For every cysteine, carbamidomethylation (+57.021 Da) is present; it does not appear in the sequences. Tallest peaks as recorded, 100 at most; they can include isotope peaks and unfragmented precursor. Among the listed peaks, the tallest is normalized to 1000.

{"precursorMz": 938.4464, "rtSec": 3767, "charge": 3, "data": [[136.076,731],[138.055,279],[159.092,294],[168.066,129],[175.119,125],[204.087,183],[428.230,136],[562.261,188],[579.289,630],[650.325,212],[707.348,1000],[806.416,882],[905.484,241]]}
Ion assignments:
y1: 175.119
y5: 579.289
y6: 650.325
y7: 707.348
y8: 806.416
y9: 905.484
b4: 428.230
y5-NH3: 562.261
immonium Y: 136.076
immonium W: 159.092
Best candidate: LGWAMTSADLNQDGYGDLVVGAPGYSR, probability 90%
Molecular formula: C123H185N33O41S
Error: +1.7 ppm
Protein: Phosphatidylinositol-glycan-specific phospholipase D (GPLD1, A0A3Q2LG05)
Protein's organism: Equus caballus
Residues whose order the peaks leave open: L1-A4, M5-L18, P23-S26

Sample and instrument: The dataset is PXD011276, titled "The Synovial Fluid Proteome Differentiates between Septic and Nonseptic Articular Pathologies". Sample from Equus caballus. Sample conditions: material: synovial fluid; health: osteochondrosis; extract: ProteoMiner low-abundance protein enrichment, on-bead tryptic digest. Enzyme used for proteolysis: trypsin. The data come from Q Exactive.